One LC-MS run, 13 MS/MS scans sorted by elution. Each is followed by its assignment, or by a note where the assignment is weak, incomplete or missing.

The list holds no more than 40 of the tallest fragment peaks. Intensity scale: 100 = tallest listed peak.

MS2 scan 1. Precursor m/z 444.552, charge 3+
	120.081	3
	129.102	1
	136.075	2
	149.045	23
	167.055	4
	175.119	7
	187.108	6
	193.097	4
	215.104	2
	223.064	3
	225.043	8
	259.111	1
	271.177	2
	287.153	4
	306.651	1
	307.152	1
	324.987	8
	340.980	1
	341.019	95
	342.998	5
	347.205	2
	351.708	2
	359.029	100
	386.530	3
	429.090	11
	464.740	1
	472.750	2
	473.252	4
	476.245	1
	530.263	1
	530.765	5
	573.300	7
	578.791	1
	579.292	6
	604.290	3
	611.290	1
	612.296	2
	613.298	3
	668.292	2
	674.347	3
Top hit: SSPDQDEIQRR as its M+1 isotope - 75%; or none of these - 25%
Fragment ions:
mz,ion
175.12,y1
579.29,y9++ M+1
530.77,y8++ M+1
473.25,y7++ M+1
613.30,y10-H2O++
472.75,y7++
530.26,y8++
578.79,y9++

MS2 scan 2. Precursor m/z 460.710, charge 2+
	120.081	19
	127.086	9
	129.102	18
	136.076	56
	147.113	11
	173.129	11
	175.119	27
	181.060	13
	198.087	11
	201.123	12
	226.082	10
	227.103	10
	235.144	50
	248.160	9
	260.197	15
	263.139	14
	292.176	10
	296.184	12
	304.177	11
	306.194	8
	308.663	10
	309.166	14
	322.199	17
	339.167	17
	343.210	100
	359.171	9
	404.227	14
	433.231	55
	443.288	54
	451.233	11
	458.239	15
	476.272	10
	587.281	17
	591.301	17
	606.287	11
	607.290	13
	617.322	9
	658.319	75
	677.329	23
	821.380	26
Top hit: QDPEGW[Trp->Kynurenin]GK - 40%; or none of these - 60%
Fragment ions:
mz,ion
677.33,y6
129.10,y1-H2O
339.17,y6++
147.11,y1
451.23,y4
226.08,b2-H2O

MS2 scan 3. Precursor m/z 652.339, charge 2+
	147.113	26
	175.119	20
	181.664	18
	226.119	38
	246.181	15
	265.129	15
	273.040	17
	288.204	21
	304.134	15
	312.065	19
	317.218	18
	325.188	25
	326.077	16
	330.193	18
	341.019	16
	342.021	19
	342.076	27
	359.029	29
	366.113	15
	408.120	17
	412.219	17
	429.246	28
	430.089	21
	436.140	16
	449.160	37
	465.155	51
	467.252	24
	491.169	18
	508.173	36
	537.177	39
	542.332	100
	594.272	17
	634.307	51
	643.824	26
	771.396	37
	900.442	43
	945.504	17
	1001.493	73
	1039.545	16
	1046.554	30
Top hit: NAATAEKEAELR as its M+1 isotope - 50%; or none of these - 50%
Fragment ions:
mz,ion
1046.55,y9
288.20,y2
175.12,y1
945.50,y8

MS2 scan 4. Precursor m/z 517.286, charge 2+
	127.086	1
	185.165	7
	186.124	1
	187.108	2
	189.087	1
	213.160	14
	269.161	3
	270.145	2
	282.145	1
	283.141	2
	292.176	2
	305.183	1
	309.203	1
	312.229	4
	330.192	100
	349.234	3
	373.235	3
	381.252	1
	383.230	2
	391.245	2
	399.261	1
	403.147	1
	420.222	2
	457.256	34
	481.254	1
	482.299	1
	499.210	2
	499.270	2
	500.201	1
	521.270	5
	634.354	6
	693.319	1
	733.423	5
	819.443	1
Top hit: LTAMRGDIR as its M+1 isotope - 50%; or none of these - 50%
Fragment ions: nothing assigned

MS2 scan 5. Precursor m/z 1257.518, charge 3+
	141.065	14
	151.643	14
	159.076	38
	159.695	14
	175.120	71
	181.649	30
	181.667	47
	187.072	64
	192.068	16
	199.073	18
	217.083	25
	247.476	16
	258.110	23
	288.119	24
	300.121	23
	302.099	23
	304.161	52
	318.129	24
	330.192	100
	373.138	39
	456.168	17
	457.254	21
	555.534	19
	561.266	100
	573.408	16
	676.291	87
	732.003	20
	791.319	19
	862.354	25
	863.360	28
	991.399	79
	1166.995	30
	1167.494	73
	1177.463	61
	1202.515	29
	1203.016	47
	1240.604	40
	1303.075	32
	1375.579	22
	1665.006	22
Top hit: ADADTTDFDVDAEAPGGGVREDTATDADEADDQEER as its M+1 isotope - 90%
Fragment ions:
mz,ion
561.27,y4
676.29,y5
991.40,y8
1167.49,y22++ M+1
175.12,y1
187.07,b2
1177.46,y10
304.16,y2
1203.02,y23++ M+1
373.14,b4
159.08,a2
1167.00,y22++
1202.52,y23++
863.36,y7 M+1
217.08,int(DT)
862.35,y7
318.13,int(DTT)
288.12,int(ADT)
300.12,int(DTT-H2O)
258.11,b3
302.10,int(DAD)
791.32,y6
199.07,int(DT-H2O)

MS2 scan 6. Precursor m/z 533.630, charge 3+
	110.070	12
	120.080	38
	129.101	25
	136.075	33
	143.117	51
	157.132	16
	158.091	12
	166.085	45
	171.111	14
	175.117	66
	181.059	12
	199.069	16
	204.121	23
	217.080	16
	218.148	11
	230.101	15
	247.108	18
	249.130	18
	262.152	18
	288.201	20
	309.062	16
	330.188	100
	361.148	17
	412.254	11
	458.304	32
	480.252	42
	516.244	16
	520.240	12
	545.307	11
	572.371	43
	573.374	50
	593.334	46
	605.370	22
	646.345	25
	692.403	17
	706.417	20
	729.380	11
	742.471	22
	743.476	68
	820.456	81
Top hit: VAGKPAPALM[Oxidation]TEAVAR as its M+1 isotope - 80%; or none of these - 20%
Fragment ions:
mz,ion
175.12,y1
143.12,a2
480.25,y9-H2O++
646.35,y6
692.40,b8
171.11,b2
158.09,y1-NH3
729.38,y7-CH4SO

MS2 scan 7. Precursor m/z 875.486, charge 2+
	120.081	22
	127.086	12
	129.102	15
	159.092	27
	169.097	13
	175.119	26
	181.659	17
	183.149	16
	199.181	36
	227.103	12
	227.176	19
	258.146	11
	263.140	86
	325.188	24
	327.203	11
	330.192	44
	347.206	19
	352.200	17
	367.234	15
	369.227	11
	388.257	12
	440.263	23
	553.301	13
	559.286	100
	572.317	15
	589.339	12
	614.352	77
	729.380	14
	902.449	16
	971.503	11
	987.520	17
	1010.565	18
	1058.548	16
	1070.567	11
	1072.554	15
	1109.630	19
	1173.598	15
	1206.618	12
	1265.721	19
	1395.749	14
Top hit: DSPAIGVVGTAILDAPPR as its M+1 isotope - 80%; or none of these - 20%
Fragment ions:
mz,ion
175.12,y1
440.26,y4
1109.63,y11
1265.72,y13
1010.57,y10
352.20,y3-NH3
369.23,y3

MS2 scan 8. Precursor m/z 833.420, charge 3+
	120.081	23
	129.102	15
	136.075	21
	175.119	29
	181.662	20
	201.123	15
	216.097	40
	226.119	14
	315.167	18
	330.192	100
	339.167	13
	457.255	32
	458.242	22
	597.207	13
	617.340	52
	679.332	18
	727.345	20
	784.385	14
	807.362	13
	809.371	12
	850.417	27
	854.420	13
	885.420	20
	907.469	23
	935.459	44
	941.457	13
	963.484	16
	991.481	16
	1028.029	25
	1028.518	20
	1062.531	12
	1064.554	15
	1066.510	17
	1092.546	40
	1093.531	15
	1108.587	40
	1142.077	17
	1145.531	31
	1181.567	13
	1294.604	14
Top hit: no reliable match

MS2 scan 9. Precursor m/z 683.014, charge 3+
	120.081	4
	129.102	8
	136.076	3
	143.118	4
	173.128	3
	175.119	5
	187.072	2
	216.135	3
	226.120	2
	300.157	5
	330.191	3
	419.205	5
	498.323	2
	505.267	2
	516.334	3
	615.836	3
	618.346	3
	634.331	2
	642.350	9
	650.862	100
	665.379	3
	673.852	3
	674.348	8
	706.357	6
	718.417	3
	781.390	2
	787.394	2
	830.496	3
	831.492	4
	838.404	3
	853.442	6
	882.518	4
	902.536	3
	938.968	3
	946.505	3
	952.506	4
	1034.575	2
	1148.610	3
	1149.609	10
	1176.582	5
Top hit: AVTVDGDLVGAGWVSGGSDRK as its M+1 isotope - 60%; or none of these - 40%
Fragment ions:
mz,ion
129.10,y1-H2O
706.36,y7
1176.58,y12
143.12,a2
838.40,y17++
787.39,y8-H2O
505.27,y4

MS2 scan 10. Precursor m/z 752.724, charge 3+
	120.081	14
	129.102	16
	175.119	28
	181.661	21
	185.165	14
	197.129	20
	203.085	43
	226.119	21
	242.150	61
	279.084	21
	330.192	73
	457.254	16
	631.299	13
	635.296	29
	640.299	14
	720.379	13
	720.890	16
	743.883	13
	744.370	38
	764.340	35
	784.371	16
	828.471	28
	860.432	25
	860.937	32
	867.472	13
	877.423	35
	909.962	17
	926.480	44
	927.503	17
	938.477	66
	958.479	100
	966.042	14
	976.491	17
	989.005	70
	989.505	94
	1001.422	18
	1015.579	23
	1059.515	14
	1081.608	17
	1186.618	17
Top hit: GALVPTSW[Trp->Kynurenin]SHAM[Oxidation]AVAAQGLAAAR - 35%; or none of these - 65%
Fragment ions:
mz,ion
958.48,y19++
242.15,b3
926.48,y19-CH4SO++
175.12,y1
828.47,y9
1081.61,y12-CH4SO

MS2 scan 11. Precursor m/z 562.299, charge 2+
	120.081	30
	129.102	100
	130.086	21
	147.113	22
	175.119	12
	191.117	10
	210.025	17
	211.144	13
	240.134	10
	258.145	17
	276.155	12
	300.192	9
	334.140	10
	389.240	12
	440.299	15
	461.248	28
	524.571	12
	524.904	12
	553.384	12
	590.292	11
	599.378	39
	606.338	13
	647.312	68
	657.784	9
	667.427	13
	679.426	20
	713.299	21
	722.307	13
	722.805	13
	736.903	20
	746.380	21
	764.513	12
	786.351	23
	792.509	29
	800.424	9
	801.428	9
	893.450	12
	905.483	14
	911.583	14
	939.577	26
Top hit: AFDALAAW[Trp->Kynurenin]VR - 35%; or none of these - 65%
Fragment ions:
mz,ion
120.08,imm(F)
905.48,y8
606.34,y5
175.12,y1
334.14,b3
191.12,a2

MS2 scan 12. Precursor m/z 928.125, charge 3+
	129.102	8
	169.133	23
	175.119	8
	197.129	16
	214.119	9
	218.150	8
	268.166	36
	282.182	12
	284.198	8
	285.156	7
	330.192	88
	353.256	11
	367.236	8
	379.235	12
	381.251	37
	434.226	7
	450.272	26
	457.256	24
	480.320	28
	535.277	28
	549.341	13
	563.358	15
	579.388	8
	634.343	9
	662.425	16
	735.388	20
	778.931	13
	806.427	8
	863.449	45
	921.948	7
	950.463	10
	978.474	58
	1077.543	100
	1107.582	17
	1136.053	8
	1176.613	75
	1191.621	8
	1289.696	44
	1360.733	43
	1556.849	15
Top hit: VNANIGNSAVTSSIAEEVDKM[Oxidation]VW[Trp->Kynurenin]ATR - 30%; or none of these - 70%
Fragment ions:
mz,ion
214.12,b2
175.12,y1
1136.05,y21++
285.16,b3
921.95,y16++

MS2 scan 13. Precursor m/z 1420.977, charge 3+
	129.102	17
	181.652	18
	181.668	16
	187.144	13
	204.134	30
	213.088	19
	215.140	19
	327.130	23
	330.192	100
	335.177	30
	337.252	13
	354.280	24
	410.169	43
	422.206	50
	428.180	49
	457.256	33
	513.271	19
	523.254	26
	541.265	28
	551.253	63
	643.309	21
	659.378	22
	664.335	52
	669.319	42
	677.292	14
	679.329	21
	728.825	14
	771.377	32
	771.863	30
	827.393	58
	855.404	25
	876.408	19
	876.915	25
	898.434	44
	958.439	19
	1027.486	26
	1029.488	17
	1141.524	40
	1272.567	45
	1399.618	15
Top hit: PDNTIQWDKDADGIVTLTMDDPSGSTNVMNEAYIESMGK as its M+2 isotope - 85%; or PDNTIQWDKDADGIVTLTMDDPSGSTN[Deamidated]VMNEAYIESMGK as its M+1 isotope - 5%
Fragment ions under the best match:
mz,ion
551.25,y5
827.39,y7
664.34,y6
422.21,y4
428.18,b4
1272.57,y11
898.43,y8
410.17,b4-H2O
669.32,b6
1141.52,y10
204.13,y2
335.18,y3
541.27,b5
1027.49,y9
523.25,b5-H2O
855.40,b7
876.92,b16-NH3++
327.13,b3
513.27,a5
215.14,int(TI)
213.09,b2
876.41,b16-H2O++
129.10,y1-H2O
1399.62,b12
728.83,b13++
187.14,int(TI-CO)

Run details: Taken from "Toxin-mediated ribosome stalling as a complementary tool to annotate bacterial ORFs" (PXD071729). Sample origin: Mycobacterium tuberculosis H37Rv. Digestion protease: trypsin. Recorded on Orbitrap Eclipse.